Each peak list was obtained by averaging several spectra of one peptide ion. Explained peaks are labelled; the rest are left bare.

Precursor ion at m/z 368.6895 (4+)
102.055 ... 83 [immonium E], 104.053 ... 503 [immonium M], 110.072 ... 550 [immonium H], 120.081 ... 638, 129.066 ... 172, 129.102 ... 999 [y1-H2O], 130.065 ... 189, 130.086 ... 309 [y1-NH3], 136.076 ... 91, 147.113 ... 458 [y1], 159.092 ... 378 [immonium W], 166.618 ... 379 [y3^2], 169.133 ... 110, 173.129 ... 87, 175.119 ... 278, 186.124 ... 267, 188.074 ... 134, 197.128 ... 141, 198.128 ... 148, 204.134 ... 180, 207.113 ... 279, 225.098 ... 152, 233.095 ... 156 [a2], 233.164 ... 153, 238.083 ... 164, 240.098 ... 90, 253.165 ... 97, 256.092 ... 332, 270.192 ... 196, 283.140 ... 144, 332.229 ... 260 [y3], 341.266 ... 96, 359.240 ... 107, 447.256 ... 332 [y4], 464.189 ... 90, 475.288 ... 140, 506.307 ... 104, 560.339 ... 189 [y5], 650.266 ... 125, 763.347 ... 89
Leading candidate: MEQSHWLLDGKK
Match confidence: fairly high, 90%
Modifications: none
Intensity explained: 49%
Protein match: Thiol:disulfide interchange protein DsbG (dsbG, P77202)
Location: 101-112
Species: Escherichia coli

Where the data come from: Sample source (organism): Escherichia coli. The experiment used HCD for fragmentation.